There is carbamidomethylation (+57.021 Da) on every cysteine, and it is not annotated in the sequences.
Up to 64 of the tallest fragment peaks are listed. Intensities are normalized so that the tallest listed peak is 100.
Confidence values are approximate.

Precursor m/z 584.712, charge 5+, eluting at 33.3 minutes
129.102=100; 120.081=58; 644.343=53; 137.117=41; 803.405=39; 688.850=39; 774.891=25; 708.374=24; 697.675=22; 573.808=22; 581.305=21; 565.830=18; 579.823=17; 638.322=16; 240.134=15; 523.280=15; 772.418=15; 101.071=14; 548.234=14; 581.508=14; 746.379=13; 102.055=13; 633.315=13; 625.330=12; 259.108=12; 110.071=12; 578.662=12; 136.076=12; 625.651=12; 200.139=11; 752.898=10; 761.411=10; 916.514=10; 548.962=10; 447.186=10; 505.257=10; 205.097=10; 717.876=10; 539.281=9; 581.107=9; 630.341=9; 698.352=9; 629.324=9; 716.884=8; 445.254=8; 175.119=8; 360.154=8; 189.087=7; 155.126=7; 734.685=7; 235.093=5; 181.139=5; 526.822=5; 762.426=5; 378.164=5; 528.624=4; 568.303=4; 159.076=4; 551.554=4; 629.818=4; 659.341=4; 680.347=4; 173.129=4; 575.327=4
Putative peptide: RSSWRVVSSIEQKTEGAEKKQQMAR
P(correct): 0.99
Modifications: none; Bonds covered: 13 of 24; Source protein: 14-3-3 protein zeta/delta (YWHAZ, P63104); Protein positions: 56-80; Precursor neutral mass: 2918.524 Da
Annotation:
m/z 101.071: Imm-Q
m/z 102.055: Imm-E
m/z 175.119: y1
m/z 445.254: y7++
m/z 505.257: y4
m/z 523.280: b9++
m/z 548.962: b14+++
m/z 573.808: y10++
m/z 579.823: b10++
m/z 581.107: prec-H2O^5
m/z 581.305: prec-NH3^5
m/z 581.508: prec-NH3^5 isotope
m/z 629.324: y11-H2O++
m/z 629.818: y11-NH3++
m/z 633.315: y5
m/z 638.322: y11++
m/z 644.343: b11++
m/z 680.347: y12-NH3++
m/z 688.850: y12++
m/z 708.374: b12++
m/z 752.898: y13++
m/z 761.411: y6
m/z 772.418: b6

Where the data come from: Biological source: Homo sapiens. The proteins were cleaved with trypsin. Note that fragmentation was by HCD.